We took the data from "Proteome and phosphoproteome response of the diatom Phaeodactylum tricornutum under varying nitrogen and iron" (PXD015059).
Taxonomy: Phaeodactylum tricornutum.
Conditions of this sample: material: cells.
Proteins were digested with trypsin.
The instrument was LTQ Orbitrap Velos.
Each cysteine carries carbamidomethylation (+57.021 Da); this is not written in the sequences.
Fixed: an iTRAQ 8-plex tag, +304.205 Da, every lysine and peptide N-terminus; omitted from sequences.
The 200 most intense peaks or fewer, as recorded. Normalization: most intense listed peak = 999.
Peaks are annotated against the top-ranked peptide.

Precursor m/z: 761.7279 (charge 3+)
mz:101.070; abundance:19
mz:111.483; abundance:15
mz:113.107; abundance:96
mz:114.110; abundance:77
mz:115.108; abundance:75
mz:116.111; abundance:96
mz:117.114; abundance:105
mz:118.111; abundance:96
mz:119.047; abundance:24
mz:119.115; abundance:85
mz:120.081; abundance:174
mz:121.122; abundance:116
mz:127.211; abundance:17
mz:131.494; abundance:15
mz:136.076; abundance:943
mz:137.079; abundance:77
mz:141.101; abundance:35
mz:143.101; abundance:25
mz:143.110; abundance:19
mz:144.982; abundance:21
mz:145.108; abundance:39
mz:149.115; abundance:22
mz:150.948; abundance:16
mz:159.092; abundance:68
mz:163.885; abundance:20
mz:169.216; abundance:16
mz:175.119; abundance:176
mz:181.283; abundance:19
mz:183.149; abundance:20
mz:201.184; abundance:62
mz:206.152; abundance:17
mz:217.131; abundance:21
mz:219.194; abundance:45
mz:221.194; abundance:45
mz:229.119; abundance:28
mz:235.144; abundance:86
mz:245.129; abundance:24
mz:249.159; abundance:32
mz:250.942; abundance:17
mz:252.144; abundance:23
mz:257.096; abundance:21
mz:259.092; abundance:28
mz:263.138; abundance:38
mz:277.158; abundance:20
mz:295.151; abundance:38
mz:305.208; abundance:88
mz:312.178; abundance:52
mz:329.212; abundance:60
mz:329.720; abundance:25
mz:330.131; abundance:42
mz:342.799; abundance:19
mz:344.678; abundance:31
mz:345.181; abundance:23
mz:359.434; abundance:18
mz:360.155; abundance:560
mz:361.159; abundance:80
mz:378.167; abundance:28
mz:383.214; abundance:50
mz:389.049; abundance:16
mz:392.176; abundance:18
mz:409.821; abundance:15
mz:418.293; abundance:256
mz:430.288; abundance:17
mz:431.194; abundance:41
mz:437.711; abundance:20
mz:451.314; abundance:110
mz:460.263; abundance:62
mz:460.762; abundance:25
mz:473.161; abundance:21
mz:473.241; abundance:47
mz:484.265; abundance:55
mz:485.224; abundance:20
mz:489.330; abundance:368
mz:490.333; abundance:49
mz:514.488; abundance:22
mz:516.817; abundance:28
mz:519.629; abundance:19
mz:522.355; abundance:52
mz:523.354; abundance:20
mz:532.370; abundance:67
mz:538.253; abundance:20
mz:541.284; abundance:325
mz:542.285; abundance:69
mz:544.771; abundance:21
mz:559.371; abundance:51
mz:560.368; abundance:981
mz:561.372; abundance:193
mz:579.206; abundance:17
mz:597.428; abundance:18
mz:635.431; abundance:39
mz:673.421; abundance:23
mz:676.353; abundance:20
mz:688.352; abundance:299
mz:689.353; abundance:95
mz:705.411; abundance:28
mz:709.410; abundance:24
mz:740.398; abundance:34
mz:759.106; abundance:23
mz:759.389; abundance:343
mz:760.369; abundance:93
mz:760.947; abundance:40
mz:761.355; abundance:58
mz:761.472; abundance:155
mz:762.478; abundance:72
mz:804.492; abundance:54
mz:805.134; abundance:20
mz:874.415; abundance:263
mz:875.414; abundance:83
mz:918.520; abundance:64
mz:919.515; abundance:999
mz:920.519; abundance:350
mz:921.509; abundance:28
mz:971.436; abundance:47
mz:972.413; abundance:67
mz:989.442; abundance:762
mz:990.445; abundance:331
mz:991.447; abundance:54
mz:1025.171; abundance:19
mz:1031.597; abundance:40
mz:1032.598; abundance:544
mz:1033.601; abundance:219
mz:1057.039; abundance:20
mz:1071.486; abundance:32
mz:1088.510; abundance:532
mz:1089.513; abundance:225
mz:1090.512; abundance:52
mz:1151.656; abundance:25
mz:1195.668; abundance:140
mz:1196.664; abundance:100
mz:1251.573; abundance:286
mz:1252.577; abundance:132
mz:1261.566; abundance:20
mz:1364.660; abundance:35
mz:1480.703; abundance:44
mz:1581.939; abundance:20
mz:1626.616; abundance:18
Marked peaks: 113.107 reporter, 114.110 reporter, 115.108 reporter, 116.111 reporter, 117.114 reporter, 118.111 reporter, 119.115 reporter, 121.122 reporter, 136.076 Imm-Y, 137.079 Imm-Y+i, 175.119 y1, 217.131 internal-PF-CO, 229.119 internal-DL, 235.144 internal-YV-CO, 245.129 internal-PF, 263.138 internal-YV, 295.151 y2-NH3, 312.178 y2, 330.131 internal-VN(+0.98)D, 344.678 y6(2+), 345.181 y6(2+)+i, 360.155 internal-PFD, 361.159 internal-PFD+i, 378.167 internal-YVN(+0.98), 383.214 y3, 418.293 b1, 431.194 internal-APFD, 437.711 y8(2+), 473.241 internal-PFDL, 484.265 y4, 489.330 b2, 490.333 b2+i, 532.370 a3, 541.284 y5, 542.285 y5+i, 560.368 b3, 561.372 b3+i, 688.352 y6, 689.353 y6+i, 759.389 y7, 804.492 b5, 874.415 y8, 875.414 y8+i, 919.515 b6, 920.519 b6+i, 971.436 y9-H2O, 972.413 y9-NH3, 989.442 y9, 990.445 y9+i, 991.447 y9+2i, 1032.598 b7, 1033.601 b7+i, 1071.486 y10-NH3, 1088.510 y10, 1089.513 y10+i, 1090.512 y10+2i, 1195.668 b8, 1196.664 b8+i, 1251.573 y11, 1252.577 y11+i, 1364.660 y12
Peptide: LAAPFDLYVN(+0.98)DAFGTAHR [99%]
PTMs: deamidation on N10 | Molecular formula: C98[13C]7H155N26[15N]O30 | Calculated mass: 2282.1638 Da | Precursor mass error: -0.9 ppm | Backbone bonds with an ion: 16 of 17 | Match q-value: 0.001 | From protein: Phosphoglycerate kinase (PGK1, Q9M7P7) | Residues: 177-194 | Stretches of unproven order: P4-F5